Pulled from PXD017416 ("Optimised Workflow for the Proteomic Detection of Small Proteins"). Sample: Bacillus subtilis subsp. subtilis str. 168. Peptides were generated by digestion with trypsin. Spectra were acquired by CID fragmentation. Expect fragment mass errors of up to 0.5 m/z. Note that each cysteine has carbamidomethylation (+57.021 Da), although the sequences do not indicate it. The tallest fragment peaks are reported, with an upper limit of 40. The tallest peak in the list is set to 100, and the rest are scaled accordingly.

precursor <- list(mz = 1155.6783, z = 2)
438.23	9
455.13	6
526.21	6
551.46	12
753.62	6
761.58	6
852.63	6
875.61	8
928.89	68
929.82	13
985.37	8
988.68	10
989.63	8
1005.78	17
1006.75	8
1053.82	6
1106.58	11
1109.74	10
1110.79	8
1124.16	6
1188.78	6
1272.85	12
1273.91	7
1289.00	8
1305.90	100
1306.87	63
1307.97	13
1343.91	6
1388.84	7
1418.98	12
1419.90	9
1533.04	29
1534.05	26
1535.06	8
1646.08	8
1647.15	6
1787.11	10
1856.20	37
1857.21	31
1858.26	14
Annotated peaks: {"1305.90": "y12", "928.89": "y17(2+)", "1306.87": "y12 iso1", "1856.20": "y17", "1857.21": "y17 iso1", "1533.04": "y14", "1534.05": "y14 iso1", "1005.78": "b10", "1418.98": "y13", "1106.58": "y21(2+)", "988.68": "b10-NH3", "1109.74": "y10", "438.23": "b5-NH3", "1419.90": "y13 iso1", "875.61": "b9-NH3", "985.37": "y18(2+)", "1646.08": "y15", "989.63": "b10-NH3 iso1", "1006.75": "b10 iso1", "1110.79": "y10 iso1", "852.63": "y7", "1647.15": "y15 iso1", "761.58": "b8-NH3", "753.62": "y6"}
Candidate: VGNALPLINIPVGTVVHNIELK - 90%
Molecular formula: C106H180N28O29
Calculated monoisotopic mass: 2309.3471 Da
Share of listed intensity explained: 78%
Bond coverage: 10 of 21
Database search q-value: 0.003
Source protein: Large ribosomal subunit protein uL2 (rplB, P42919)
Precursor neutral mass: 2309.342 Da
Residues whose order the peaks leave open: G2-A4, P6-L7, P11-V12, G13-V15, H17-K22